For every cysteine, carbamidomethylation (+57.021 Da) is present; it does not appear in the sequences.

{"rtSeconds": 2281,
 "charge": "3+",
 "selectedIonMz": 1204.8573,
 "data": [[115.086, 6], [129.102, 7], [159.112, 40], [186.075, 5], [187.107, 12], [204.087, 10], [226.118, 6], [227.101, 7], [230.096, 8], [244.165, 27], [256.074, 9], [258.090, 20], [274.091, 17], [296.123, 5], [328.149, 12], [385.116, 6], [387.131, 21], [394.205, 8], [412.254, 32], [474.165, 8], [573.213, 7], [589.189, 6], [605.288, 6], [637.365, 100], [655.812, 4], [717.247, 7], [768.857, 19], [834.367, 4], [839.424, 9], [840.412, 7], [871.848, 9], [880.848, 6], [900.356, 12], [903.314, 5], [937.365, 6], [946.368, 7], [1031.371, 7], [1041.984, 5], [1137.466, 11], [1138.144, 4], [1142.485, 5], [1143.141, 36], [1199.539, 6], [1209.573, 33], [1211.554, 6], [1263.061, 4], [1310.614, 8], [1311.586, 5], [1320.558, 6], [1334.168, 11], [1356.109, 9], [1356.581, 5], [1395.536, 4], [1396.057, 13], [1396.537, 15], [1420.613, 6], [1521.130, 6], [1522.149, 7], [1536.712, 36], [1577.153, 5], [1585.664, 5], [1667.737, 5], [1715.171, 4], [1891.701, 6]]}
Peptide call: SVPCESNEANEANEANKTMPETPTGDSDPQPAPK
Reliability: 0.90
Mods: only the fixed ones | Chemical formula: C146H230N42O61S2 | Theoretical neutral mass: 3611.5628 Da | Precursor error: -3.5 ppm | Taxon: Homo sapiens | Measured neutral mass: 3611.550 Da
Peak identities: y1-H2O (129.10); a2 (159.11); b2 (187.11); int. PQ (226.12); int. PE (227.10); int. PC-CO (230.10); y2 (244.17); int. PC (258.09); int. PET (328.15); int. PCE (387.13); int. PQPA (394.21); y4 (412.25); int. PCES (474.17); int. PTGDSD (573.21); y12++ (605.29); y6 (637.37); y13++ (655.81); int. PCESNE (717.25); y15++ (768.86); y16++ (834.37); y8 (839.42); y12 (1209.57); y24++ (1263.06); y13 (1310.61); y25-NH3++ (1311.59); y15 (1536.71); y16 (1667.74)

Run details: The biological material was derived from Homo sapiens. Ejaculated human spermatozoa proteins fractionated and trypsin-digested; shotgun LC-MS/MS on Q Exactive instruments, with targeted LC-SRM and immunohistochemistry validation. Proteins were digested with trypsin. Method used for fragmentation: HCD.